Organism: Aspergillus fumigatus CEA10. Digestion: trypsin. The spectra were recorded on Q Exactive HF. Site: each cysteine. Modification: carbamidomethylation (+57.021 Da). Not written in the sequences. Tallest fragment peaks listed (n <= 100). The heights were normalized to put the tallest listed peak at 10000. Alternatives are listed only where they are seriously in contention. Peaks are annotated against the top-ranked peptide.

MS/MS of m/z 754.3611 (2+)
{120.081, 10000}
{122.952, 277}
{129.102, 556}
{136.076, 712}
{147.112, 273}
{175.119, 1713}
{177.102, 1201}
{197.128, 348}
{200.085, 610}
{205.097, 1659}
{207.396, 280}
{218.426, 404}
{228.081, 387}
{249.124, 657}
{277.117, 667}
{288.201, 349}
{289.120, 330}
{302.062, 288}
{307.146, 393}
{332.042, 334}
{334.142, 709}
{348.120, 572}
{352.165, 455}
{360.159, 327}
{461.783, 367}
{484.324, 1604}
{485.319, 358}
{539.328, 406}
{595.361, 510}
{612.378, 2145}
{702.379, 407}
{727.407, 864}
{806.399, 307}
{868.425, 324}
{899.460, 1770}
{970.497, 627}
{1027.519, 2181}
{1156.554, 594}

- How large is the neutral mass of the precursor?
  1506.708 Da = 2 × (m/z − 1.00728).

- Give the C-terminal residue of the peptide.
  R, arginine.

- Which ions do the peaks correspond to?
  175.119: y1, 288.201: y2, 484.324: y4, 612.378: y5, 727.407: y6, 899.460: y8, 970.497: y9, 1027.519: y10, 1156.554: y11, 205.097: b2, 352.165: b3, 595.361: y5-NH3, 177.102: a2, 197.128: int(PV), 249.124: int(FE-CO), 277.117: int(FE), 334.142: int(GFE), 120.081: imm. F

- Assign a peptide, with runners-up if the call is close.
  {"FGFEGAGDDQPVLR": "99%"}

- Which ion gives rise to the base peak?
  At m/z 120.081 the ion is imm. F, which denotes the immonium ion of phenylalanine.

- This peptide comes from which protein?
  Cyanovirin-N domain-containing protein (KXV57_002299, A0A9P8NBC2), residues 70 to 83.

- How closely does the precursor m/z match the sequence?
  Calculated m/z 754.3624 implies an error of -1.8 ppm.